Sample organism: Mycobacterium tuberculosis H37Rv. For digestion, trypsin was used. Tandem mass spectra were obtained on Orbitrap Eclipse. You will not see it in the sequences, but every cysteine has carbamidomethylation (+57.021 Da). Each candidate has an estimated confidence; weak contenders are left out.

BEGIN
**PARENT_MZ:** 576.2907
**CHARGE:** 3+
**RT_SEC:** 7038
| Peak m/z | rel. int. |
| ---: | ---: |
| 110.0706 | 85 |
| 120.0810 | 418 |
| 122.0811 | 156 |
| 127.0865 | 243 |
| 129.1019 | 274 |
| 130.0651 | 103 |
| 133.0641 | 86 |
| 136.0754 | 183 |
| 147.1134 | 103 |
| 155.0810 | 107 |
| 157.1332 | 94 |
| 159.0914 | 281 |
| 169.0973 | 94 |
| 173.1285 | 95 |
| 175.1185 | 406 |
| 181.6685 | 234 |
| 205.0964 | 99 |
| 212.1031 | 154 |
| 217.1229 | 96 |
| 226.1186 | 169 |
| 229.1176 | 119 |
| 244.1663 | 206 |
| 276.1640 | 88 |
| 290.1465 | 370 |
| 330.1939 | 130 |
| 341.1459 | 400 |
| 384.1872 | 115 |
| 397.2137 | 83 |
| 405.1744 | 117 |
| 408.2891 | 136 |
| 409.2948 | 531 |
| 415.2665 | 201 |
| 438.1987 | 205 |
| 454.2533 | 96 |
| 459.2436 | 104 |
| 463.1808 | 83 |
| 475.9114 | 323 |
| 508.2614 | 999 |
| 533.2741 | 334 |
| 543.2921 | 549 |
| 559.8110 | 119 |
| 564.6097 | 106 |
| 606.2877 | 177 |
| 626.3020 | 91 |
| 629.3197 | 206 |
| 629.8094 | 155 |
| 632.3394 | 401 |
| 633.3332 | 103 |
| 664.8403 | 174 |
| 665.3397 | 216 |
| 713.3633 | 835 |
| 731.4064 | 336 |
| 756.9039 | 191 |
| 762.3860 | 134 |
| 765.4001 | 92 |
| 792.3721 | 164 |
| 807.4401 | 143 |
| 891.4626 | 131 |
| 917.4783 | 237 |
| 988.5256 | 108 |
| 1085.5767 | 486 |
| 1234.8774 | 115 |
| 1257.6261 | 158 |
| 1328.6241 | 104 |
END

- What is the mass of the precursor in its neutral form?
  The expression (m/z − 1.00728) × 3 evaluates to 1725.850 Da.

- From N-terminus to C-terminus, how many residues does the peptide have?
  The peptide is 16 residues long.

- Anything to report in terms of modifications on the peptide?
  No modifications to list.

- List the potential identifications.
  FGPPAGDPAWVVKDDR
Conf.: 99%

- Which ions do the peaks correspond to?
  120.0810 Imm-F, 127.0865 int GP-CO, 155.0810 int GP, 159.0914 Imm-W, 169.0973 int PA, 175.1185 y_1, 205.0964 b_2, 226.1186 int PAG, 290.1465 y_2, 341.1459 int PAGD, 405.1744 y_3, 438.1987 int PPAGD, 459.2436 y_7++, 475.9114 y_13+++, 508.2614 y_14+++, 533.2741 y_4, 543.2921 y_9++, 629.3197 y_11++, 632.3394 y_5, 664.8403 y_12++, 665.3397 y_12++ isotope, 713.3633 y_13++, 731.4064 y_6, 792.3721 b_9-H2O, 917.4783 y_7, 988.5256 y_8, 1085.5767 y_9, 1257.6261 y_11